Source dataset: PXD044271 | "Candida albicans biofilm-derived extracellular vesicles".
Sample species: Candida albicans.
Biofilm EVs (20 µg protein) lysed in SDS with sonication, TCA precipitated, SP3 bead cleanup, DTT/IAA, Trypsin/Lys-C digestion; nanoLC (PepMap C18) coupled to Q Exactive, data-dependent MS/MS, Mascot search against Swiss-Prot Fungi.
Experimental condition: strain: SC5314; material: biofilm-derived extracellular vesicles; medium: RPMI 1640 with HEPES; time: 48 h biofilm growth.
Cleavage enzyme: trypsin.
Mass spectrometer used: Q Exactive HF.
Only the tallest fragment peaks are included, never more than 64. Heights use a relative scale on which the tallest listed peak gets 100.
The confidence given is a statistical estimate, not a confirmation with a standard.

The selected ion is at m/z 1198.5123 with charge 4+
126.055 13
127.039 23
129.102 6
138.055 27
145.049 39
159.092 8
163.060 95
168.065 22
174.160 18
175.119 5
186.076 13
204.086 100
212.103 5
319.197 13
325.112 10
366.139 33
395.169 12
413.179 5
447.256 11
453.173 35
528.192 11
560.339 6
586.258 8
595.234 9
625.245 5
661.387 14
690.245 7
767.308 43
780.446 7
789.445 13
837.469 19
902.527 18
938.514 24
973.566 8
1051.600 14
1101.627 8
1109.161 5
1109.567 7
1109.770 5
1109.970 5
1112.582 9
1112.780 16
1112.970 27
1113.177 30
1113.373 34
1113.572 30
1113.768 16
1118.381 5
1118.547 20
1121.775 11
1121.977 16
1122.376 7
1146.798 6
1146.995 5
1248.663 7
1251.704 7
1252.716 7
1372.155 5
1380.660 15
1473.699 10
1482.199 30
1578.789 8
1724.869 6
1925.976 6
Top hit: NSQANASYSLFDDVM(ox)QALQTLQTAK carrying about 2029 Da of N-glycan of unsettled composition, taking the precursor as the M+2 isotope peak (90%)
Neutral mass: 4790.020 Da
Ions assigned:
204.086  HexNAc oxonium
366.139  HexHexNAc oxonium
1482.199  Y1²⁺
138.055  HexNAc fragment oxonium
168.065  HexNAc-2H2O oxonium
902.527  y8
1380.660  Y0²⁺
661.387  y6
319.197  y3
186.076  HexNAc-H2O oxonium
789.445  y7
447.256  y4
528.192  Hex2HexNAc oxonium
973.566  y9
1101.627  y10
586.258  b6
1248.663  y11
560.339  y5
129.102  y1-H2O